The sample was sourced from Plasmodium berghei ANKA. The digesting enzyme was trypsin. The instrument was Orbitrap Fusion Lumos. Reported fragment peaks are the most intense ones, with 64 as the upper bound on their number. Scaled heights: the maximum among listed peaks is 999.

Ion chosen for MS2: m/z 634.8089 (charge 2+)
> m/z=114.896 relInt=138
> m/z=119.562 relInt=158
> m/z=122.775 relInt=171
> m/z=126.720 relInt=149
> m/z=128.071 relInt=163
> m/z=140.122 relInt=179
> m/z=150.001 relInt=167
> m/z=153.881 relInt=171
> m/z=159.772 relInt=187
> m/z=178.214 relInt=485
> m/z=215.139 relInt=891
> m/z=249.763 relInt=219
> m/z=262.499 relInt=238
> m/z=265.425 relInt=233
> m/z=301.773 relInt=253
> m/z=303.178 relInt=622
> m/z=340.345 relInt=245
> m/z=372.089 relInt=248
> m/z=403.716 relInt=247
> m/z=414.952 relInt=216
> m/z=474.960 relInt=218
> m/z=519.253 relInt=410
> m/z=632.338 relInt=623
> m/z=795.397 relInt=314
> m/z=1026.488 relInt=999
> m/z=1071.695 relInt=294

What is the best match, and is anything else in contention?
EISGSYITDQR
Probability: 99%

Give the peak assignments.
303.178 -> y2, 519.253 -> y4, 632.338 -> y5, 795.397 -> y6, 1026.488 -> y9, 215.139 -> a2